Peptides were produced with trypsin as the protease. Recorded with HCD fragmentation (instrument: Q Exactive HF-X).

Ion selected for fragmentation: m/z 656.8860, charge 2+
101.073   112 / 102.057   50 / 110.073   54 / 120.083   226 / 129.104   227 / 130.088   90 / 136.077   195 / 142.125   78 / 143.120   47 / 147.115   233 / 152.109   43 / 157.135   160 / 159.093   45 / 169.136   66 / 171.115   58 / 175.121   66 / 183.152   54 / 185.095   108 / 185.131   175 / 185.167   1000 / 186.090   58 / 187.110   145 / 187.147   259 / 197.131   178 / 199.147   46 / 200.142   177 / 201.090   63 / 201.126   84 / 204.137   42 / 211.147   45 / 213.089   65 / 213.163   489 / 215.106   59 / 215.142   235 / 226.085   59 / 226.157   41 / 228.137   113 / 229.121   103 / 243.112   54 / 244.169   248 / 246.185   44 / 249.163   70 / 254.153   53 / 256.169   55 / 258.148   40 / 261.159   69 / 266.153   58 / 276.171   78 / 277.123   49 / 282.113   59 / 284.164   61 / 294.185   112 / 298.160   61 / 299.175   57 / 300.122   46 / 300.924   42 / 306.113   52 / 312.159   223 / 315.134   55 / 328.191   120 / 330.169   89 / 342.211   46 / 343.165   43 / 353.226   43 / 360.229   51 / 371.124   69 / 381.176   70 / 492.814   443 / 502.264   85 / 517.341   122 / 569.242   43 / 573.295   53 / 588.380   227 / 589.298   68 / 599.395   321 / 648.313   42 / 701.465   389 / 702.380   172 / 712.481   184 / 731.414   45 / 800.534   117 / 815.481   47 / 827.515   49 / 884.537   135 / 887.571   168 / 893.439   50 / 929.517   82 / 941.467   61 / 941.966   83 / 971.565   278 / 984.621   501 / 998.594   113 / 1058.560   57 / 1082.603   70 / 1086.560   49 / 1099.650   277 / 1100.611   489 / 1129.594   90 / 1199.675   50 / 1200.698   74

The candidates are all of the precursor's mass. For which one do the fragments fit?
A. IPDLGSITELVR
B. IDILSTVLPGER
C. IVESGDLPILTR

IVESGDLPILTR, labeled C.

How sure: confident
Marked peaks:
| m/z | ion |
|---|---|
| 175.121 | y1 |
| 276.171 | y2 |
| 599.395 | y5 |
| 712.481 | y6 |
| 827.515 | y7 |
| 884.537 | y8 |
| 971.565 | y9 |
| 1100.611 | y10 |
| 1199.675 | y11 |
| 213.163 | b2 |
| 342.211 | b3 |
| 1082.603 | y10-18 |
| 185.167 | a2 |
| 102.057 | immonium E |